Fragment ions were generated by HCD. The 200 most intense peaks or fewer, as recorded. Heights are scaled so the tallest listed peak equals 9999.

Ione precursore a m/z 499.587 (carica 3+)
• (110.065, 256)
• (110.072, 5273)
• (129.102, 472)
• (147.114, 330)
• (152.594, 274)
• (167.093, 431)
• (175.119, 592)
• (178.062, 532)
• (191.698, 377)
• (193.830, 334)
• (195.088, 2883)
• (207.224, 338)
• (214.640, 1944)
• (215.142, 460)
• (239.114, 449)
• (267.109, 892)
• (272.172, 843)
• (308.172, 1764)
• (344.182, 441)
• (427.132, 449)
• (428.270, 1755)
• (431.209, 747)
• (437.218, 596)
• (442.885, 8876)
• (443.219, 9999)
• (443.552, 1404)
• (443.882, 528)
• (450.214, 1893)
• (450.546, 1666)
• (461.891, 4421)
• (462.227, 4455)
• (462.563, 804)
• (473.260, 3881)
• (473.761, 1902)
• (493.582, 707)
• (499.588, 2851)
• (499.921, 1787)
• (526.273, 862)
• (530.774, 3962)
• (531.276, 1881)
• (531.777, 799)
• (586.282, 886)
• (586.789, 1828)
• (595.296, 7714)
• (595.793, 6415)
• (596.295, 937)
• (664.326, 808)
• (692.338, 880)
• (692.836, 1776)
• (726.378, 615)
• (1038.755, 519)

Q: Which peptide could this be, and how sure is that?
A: {"LGHEDTTSLDRPR": 0.99}

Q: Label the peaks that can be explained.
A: y1 at 175.119; y2 at 272.172; y3 at 428.270; y3(2+) at 214.640; y8(2+) at 473.260; y9(2+) at 530.774; y10(2+) at 595.296; y11(3+) at 442.885; y12(2+) at 692.338; y12(3+) at 461.891; b3 at 308.172; b4 at 437.218; y4-NH3 at 526.273; p-H2O(3+) at 493.582; p(3+) at 499.588; internal GH-CO at 167.093; internal GH at 195.088; internal HE-CO at 239.114; internal HE at 267.109; Imm-H at 110.072; y3(2+) M+1 at 215.142; y11(3+) M+1 at 443.219; y11(3+) M+2 at 443.552; y11(3+) M+3 at 443.882; y12(3+) M+1 at 462.227; y12(3+) M+2 at 462.563; y8(2+) M+1 at 473.761; p(3+) M+1 at 499.921; y9(2+) M+1 at 531.276; y9(2+) M+2 at 531.777; y10(2+) M+1 at 595.793; y10(2+) M+2 at 596.295